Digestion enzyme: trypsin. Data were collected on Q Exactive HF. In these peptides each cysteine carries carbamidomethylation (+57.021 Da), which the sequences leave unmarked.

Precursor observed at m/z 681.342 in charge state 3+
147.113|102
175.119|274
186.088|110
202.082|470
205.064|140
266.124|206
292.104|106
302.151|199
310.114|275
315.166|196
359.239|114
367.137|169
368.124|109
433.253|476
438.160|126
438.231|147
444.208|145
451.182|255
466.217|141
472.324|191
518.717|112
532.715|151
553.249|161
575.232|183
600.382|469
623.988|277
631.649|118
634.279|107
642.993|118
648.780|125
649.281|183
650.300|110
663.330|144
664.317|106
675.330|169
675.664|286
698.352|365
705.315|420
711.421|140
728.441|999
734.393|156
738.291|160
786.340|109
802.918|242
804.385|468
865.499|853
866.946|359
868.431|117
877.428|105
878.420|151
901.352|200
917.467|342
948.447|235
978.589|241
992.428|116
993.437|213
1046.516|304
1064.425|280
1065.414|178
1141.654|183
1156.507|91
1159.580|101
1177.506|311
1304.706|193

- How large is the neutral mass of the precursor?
  Taking the proton mass 1.00728 off the m/z and then multiplying by 3 gives 2041.004 Da.

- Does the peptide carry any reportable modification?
  Yes, the following: deamidation on N1.

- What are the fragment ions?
  175.119 -> y1 +R; 359.239 -> y3 +LA; 472.324 -> y4 +L; 600.382 -> y5 +Q; 728.441 -> y6 +Q; 865.499 -> y7 +H; 433.253 -> y7^2; 978.589 -> y8 +I; 1141.654 -> y9 +Y; 1304.706 -> y10 +Y; 734.393 -> y11^2 +Y; 802.918 -> y12^2 +H; 866.946 -> y14^2 +GA; 623.988 -> y15^3 +H; 642.993 -> y16^3 +G; 310.114 -> b3 +N[Deamidated]GH; 367.137 -> b4 +G; 575.232 -> b6 +AH; 738.291 -> b7 +Y; 901.352 -> b8 +Y; 451.182 -> b8^2; 1064.425 -> b9 +Y; 532.715 -> b9^2; 1177.506 -> b10 +I; 711.421 -> y6-NH3; 292.104 -> b3-H2O; 648.780 -> b11-H2O^2; 675.330 -> prec-H2O^3; 675.664 -> prec-NH3^3; 266.124 -> internal HQ; 649.281 -> b11-H2O^2 M+1

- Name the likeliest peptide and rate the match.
  N[Deamidated]GHGAHYYYIHQQLLAR (confidence 98%)